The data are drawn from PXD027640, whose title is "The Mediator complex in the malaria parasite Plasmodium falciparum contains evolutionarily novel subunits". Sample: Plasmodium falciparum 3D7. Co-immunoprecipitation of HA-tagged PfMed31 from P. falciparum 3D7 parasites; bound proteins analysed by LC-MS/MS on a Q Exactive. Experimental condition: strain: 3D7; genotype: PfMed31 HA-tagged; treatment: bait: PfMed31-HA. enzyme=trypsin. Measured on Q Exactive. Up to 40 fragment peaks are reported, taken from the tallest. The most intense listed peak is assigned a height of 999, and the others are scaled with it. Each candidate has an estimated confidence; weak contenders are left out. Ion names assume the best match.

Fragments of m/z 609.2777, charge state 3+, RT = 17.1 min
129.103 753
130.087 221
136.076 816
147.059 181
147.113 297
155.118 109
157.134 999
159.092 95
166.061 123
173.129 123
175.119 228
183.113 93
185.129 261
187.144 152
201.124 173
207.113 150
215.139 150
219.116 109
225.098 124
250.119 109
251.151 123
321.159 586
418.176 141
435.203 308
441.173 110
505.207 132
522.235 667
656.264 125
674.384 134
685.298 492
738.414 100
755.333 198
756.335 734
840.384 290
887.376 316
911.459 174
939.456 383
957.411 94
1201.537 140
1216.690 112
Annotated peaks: 147.11 y1, 321.16 y2, 435.20 y3, 522.24 y4, 685.30 y5, 756.34 y6, 887.38 y7, 1201.54 y10, 185.13 b2, 840.38 b8, 939.46 b9, 129.10 y1-H2O, 130.09 y1-NH3, 418.18 y3-NH3, 505.21 y4-NH3, 755.33 y13-NH3(2+), 157.13 a2, 911.46 a9, 225.10 internal-SH, 441.17 internal-DTSH, 136.08 Imm-Y
Proposed sequence: ALDTSHTNVMAYSNC[Propionamide]K, 75%